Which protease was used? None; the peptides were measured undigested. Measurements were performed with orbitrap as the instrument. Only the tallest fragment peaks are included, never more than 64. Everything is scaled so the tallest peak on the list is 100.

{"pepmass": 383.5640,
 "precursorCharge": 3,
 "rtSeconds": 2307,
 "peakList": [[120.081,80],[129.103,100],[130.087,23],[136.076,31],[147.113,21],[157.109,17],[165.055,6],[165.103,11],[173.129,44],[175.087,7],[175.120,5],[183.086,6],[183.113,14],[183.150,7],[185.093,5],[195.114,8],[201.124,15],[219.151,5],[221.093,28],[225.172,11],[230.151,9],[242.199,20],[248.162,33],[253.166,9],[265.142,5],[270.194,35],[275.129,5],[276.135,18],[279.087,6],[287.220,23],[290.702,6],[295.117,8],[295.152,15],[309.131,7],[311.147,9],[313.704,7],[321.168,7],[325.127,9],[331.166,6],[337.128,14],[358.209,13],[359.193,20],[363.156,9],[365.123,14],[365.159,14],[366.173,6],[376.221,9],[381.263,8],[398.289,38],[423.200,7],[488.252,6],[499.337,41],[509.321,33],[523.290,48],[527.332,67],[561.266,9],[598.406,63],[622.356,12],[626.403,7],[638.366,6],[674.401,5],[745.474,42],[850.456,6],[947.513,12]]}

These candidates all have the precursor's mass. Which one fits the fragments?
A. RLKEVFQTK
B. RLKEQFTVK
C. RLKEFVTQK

The peptide is RLKEVFQTK (A). Matched b and y ion counts: 10 for A, 5 for B and 7 for C.

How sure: 99%
Labelled peaks: {"147.11": "y1", "248.16": "y2", "376.22": "y3", "523.29": "y4", "622.36": "y5", "270.19": "b2", "398.29": "b3", "527.33": "b4", "626.40": "b5", "313.70": "b5++", "129.10": "y1-H2O", "130.09": "y1-NH3", "230.15": "y2-H2O", "358.21": "y3-H2O", "359.19": "y3-NH3", "253.17": "b2-NH3", "381.26": "b3-NH3", "509.32": "b4-H2O", "242.20": "a2", "499.34": "a4", "598.41": "a5", "276.14": "internal FQ", "120.08": "imm F"}